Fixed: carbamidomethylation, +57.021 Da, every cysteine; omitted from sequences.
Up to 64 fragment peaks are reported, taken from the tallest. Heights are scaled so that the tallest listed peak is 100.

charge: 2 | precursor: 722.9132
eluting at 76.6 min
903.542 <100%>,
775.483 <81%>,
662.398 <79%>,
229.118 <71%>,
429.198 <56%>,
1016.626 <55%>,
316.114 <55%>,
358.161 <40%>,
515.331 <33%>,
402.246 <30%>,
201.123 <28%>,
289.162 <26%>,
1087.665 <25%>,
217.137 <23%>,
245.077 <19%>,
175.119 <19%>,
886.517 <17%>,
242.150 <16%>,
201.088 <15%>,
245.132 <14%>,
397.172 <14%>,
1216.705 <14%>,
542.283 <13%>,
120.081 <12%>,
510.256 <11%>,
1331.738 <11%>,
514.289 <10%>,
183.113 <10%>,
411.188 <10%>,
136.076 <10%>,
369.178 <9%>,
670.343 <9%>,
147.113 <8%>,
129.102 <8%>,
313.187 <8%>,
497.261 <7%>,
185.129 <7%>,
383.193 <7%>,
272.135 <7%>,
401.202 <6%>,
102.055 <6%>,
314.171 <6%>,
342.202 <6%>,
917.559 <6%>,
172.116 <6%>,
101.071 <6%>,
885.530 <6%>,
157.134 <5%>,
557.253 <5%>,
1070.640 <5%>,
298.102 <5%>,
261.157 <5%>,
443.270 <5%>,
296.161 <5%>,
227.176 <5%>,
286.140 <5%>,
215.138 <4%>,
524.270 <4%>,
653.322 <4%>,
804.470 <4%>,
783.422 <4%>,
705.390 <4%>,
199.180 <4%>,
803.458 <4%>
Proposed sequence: LDEALQLFLLNR (firm)
Matched intensity: 83%; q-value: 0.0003; From protein: Spectrin beta chain (PSYICH_LOCUS1264, A0A9P0CIG6); Location: 1694-1705; Protein's organism: Psylliodes chrysocephalus; Observed mass: 1443.812 Da; Residues the ladder does not order: none
Ion assignments: 101.07 -> Q immonium | 102.06 -> E immonium | 120.08 -> F immonium | 157.13 -> int. AL-CO | 175.12 -> y(1) | 185.13 -> int. AL | 199.18 -> int. LL-CO | 201.09 -> int. EA | 201.12 -> a(2) | 227.18 -> int. LL | 229.12 -> b(2) | 242.15 -> int. LQ | 245.08 -> int. DE | 272.14 -> y(2)-NH3 | 289.16 -> y(2) | 296.16 -> int. EAL-H2O | 298.10 -> int. DEA-H2O | 313.19 -> int. ALQ | 314.17 -> int. EAL | 316.11 -> int. DEA | 358.16 -> b(3) | 401.20 -> a(4) | 402.25 -> y(3) | 411.19 -> b(4)-H2O | 429.20 -> b(4) | 514.29 -> a(5) | 515.33 -> y(4) | 524.27 -> b(5)-H2O | 542.28 -> b(5) | 662.40 -> y(5) | 670.34 -> b(6) | 775.48 -> y(6) | 783.42 -> b(7) | 886.52 -> y(7)-NH3 | 903.54 -> y(7) | 1016.63 -> y(8) | 1070.64 -> y(9)-NH3 | 1087.67 -> y(9) | 1216.71 -> y(10) | 1331.74 -> y(11)

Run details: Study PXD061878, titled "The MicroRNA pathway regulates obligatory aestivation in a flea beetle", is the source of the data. Sample source (organism): Psylliodes chrysocephalus. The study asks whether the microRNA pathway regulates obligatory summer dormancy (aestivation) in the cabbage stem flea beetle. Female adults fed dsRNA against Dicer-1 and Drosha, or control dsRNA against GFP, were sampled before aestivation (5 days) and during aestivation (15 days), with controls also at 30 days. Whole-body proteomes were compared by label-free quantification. Recorded for this sample: material: whole body, adult females (pool of 4). Proteolysis was carried out with trypsin. Spectra were recorded on Q Exactive using HCD fragmentation.